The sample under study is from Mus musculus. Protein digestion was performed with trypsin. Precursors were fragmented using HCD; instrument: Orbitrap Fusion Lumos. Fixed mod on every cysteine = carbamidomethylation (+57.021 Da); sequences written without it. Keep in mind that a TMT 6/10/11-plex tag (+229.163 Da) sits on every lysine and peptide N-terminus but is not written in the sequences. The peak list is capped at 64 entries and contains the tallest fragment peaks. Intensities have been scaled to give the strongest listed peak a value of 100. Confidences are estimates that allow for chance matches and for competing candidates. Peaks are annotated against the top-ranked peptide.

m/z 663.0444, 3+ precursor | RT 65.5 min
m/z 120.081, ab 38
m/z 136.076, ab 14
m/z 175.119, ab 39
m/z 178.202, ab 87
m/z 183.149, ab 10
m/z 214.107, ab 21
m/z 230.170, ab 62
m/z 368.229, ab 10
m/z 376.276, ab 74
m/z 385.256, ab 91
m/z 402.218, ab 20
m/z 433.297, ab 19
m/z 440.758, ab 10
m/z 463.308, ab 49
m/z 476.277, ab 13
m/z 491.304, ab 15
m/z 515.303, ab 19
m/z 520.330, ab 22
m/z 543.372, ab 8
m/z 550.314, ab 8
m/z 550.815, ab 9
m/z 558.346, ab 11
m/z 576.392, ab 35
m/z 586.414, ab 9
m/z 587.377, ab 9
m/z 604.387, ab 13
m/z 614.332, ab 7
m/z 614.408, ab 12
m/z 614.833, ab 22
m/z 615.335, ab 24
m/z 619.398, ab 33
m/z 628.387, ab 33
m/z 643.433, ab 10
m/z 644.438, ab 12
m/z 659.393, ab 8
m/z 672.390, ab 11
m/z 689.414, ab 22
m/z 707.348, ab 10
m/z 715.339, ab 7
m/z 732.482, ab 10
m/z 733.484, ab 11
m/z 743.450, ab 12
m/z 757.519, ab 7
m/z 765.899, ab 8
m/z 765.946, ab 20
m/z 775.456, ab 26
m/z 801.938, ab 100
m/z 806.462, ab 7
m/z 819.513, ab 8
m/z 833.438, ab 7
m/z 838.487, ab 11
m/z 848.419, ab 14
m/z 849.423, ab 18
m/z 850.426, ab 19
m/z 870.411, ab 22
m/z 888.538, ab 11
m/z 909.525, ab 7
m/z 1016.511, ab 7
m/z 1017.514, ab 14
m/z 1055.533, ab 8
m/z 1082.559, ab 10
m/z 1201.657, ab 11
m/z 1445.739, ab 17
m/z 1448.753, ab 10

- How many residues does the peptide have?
  A total of 15 residues.

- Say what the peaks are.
  175.12 = y1 +R, 385.26 = y3 +PI, 402.22 = b2 +GD, 515.30 = b3 +L, 628.39 = b4 +L, 775.46 = b5 +F, 888.54 = b6 +L, 801.94 = b12++, 368.23 = y3-NH3, 1082.56 = y9-NH3, 120.08 = Imm-F, 230.17 = whole tag

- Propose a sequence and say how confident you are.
  GDLLFLTNRVEDPIR - high, 99%

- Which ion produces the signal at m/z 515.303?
  m/z 515.303 is assigned as b3, that is, the first 3 residues (GDL), charge 1+.

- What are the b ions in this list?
  b2, b3, b4, b5, b6 and b12.

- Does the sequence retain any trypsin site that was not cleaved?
  1 skipped, after R9.

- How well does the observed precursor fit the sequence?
  The mass error is +0.6 ppm, as the calculated m/z is 663.0440.